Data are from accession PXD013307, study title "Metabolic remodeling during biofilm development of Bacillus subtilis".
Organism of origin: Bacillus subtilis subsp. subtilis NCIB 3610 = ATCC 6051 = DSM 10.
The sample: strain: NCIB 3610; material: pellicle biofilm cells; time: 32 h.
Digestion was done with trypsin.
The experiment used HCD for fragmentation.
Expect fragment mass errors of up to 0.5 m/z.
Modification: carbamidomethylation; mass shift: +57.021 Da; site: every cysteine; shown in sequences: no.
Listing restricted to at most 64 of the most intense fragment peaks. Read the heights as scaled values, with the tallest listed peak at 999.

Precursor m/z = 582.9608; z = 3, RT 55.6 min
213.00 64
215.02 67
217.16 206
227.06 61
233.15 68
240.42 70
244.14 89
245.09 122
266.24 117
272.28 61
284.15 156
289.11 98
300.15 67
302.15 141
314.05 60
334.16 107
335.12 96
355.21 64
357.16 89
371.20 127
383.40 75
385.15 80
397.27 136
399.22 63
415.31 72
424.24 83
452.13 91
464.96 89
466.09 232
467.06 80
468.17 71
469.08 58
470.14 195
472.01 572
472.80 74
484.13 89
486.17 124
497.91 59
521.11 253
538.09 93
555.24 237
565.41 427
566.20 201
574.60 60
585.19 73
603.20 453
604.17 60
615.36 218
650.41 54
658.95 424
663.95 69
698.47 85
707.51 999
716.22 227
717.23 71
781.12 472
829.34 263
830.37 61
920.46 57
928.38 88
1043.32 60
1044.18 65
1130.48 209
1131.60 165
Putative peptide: SVFPSVSDVLLHMCR, confident
Modified residues: only the fixed ones | Calculated monoisotopic mass: 1745.8593 Da | Mass error: +0.7 ppm | Intensity explained: 61% | Backbone bonds with an ion: 12 of 14 | Protein: Uncharacterized protein YisT (yisT, O07939) | Taxon: Bacillus subtilis
Ion assignments:
213.00 64 unassigned
215.02 67 unassigned
217.16 206 unassigned
227.06 61 unassigned
233.15 68 unassigned
240.42 70 unassigned
244.14 89 unassigned
245.09 122 unassigned
266.24 117 unassigned
272.28 61 unassigned
284.15 156 unassigned
289.11 98 unassigned
300.15 67 unassigned
302.15 141 y4++
314.05 60 unassigned
334.16 107 b3+
335.12 96 y2+
355.21 64 unassigned
357.16 89 unassigned
371.20 127 unassigned
383.40 75 unassigned
385.15 80 unassigned
397.27 136 unassigned
399.22 63 unassigned
415.31 72 y6++
424.24 83 unassigned
452.13 91 unassigned
464.96 89 y7++
466.09 232 y3+
467.06 80 y3+ iso1
468.17 71 unassigned
469.08 58 unassigned
470.14 195 unassigned
472.01 572 y12+++
472.80 74 unassigned
484.13 89 unassigned
486.17 124 unassigned
497.91 59 unassigned
521.11 253 y13+++
538.09 93 unassigned
555.24 237 unassigned
565.41 427 y9++
566.20 201 unassigned
574.60 60 unassigned
585.19 73 y4-H2O+
603.20 453 y4+
604.17 60 y4+ iso1
615.36 218 y10++
650.41 54 unassigned
658.95 424 y11++
663.95 69 unassigned
698.47 85 unassigned
707.51 999 y12++
716.22 227 y5+
717.23 71 y5+ iso1
781.12 472 y13++
829.34 263 y6+
830.37 61 unassigned
920.46 57 unassigned
928.38 88 y7+
1043.32 60 y8+
1044.18 65 unassigned
1130.48 209 y9+
1131.60 165 y9+ iso1